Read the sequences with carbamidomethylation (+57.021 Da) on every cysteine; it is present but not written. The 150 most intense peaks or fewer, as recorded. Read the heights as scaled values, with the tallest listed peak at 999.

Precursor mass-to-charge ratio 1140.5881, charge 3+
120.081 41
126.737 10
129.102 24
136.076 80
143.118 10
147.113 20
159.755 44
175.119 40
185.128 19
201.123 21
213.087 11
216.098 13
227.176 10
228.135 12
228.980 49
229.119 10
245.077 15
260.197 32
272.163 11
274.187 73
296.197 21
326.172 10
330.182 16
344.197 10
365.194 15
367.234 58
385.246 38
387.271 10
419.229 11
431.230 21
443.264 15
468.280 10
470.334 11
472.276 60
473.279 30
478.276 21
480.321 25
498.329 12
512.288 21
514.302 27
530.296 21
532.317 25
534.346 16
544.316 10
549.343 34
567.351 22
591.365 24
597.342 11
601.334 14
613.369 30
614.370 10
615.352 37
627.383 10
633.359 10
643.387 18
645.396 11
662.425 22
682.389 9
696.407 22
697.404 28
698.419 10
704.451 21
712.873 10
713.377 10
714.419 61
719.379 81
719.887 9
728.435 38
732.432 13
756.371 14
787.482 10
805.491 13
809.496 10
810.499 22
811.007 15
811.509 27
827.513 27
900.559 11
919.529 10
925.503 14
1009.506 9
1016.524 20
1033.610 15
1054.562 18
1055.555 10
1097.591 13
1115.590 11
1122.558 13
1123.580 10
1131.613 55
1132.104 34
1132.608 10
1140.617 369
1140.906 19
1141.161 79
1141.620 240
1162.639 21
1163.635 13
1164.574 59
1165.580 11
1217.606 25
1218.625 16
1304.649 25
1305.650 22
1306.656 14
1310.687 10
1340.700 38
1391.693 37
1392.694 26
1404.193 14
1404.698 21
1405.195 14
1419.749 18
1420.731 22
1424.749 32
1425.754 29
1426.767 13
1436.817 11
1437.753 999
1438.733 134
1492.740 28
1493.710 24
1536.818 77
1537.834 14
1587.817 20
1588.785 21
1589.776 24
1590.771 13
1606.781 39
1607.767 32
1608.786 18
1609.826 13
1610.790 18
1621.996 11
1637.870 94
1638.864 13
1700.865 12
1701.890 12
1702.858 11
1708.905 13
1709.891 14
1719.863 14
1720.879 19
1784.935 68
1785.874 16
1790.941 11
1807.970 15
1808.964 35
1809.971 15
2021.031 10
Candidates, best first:
* NIHLILTLDEFDYLINTSSYEDIYFLVR | 99%
Mods: none | Matched intensity: 19% | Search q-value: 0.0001 | Measured neutral mass: 3418.742 Da | Residues the ladder does not order: N1-I2, L8-D9, F11-D12
Identified fragments:
mz,ion
175.119,y1
274.187,y2
387.271,y3
534.346,y4
697.404,y5
810.499,y6
925.503,y7
1054.562,y8
1217.606,y9
1304.649,y10
1391.693,y11
1492.740,y12
1606.781,y13
1719.863,y14
228.135,b2
365.194,b3
478.276,b4
591.365,b5
704.451,b6
805.491,b7
1033.610,b9
1162.639,b10
1424.749,b12
712.873,b12 2+
1587.817,b13
1700.865,b14
1588.785,y13-H2O
1589.776,y13-NH3
1702.858,y14-NH3
787.482,b7-H2O
900.559,b8-H2O
120.081,imm F
136.076,imm Y
713.377,b12 2+ iso1
1163.635,b10 iso1
1305.650,y10 iso1
1306.656,y10 iso2
1392.694,y11 iso1
1425.754,b12 iso1
1426.767,b12 iso2
1590.771,y13-NH3 iso1
1720.879,y14 iso1

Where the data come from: Sample conditions: organism: Metallosphaera javensis; material: whole cells; treatment: none (host monoculture). The proteins were cleaved with trypsin. Fragmentation by HCD; spectra measured on Orbitrap Exploris 480.